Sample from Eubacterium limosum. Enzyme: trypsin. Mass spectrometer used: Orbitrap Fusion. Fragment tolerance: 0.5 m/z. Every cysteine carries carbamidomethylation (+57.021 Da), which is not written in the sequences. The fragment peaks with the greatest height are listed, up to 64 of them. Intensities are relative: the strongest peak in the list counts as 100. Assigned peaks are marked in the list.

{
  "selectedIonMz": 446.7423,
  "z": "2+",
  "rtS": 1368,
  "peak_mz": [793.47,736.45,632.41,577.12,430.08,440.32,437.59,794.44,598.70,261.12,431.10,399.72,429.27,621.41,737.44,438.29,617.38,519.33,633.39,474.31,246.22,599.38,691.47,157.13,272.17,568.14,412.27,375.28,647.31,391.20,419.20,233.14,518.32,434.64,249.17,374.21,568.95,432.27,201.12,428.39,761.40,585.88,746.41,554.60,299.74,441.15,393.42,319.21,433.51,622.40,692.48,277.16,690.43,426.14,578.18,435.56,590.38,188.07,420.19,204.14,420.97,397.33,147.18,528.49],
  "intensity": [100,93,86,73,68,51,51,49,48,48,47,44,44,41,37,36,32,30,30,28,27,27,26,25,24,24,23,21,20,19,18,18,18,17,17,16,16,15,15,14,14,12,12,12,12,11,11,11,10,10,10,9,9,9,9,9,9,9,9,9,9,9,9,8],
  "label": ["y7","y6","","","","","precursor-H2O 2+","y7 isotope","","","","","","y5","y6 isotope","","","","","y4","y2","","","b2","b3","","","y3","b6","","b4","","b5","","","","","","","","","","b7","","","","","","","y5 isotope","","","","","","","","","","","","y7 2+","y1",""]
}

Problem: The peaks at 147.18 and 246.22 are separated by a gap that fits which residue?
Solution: That is a gap of 99.04, so it matches valine (V) (residue mass 99.07).

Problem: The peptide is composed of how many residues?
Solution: 8 amino acid residues.

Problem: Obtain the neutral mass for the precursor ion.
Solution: Taking the proton mass 1.00728 off the m/z and then multiplying by 2 gives 891.470 Da.

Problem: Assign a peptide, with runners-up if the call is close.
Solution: VGDFVEVK
ID confidence: 99%
Could also be: none close

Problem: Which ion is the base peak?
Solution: Peak at m/z 793.47, assigned y7: the last 7 residues (GDFVEVK), charge 1+.

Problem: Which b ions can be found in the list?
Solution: b2, b3, b4, b5, b6 and b7.